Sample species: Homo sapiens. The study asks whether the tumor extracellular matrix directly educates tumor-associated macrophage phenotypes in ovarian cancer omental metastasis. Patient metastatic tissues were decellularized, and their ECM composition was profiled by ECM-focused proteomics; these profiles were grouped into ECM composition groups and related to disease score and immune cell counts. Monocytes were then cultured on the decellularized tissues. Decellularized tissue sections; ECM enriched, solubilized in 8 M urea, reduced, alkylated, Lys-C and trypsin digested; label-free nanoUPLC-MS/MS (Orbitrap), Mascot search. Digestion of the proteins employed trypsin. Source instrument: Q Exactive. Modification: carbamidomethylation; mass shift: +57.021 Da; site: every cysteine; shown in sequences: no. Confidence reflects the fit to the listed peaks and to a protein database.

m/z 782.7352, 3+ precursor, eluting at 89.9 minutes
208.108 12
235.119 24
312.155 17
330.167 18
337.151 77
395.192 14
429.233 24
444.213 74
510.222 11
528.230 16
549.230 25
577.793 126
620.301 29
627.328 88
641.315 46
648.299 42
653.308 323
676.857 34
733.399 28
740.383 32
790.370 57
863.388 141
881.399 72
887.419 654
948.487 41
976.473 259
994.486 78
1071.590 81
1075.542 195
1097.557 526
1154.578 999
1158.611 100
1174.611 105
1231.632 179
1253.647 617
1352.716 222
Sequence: QPQPN(+0.98)VSELVVGPLPHPSYMR - 0.80; else QPQ(+0.98)PNVSELVVGPLPHPSYMR - 0.15
These differ only in where the modification sits.
Matched peaks (first sequence): 653.31 -> y5 | 790.37 -> y6 | 887.42 -> y7 | 444.21 -> y7^2 | 1097.56 -> y9 | 1154.58 -> y10 | 577.79 -> y10^2 | 1253.65 -> y11 | 627.33 -> y11^2 | 1352.72 -> y12 | 676.86 -> y12^2 | 733.40 -> y13^2 | 948.49 -> y17^2 | 881.40 -> b8 | 994.49 -> b9 | 208.11 -> b2-18 | 337.15 -> b3-17 | 549.23 -> b5-17 | 648.30 -> b6-17 | 863.39 -> b8-18 | 976.47 -> b9-18 | 1075.54 -> b10-18 | 1174.61 -> b11-18 | 1231.63 -> b12-18 | 235.12 -> PH internal | 312.16 -> PN(+0.98)V internal | 330.17 -> SEL internal | 429.23 -> VSEL internal | 528.23 -> PN(+0.98)VSE internal | 641.32 -> PN(+0.98)VSEL internal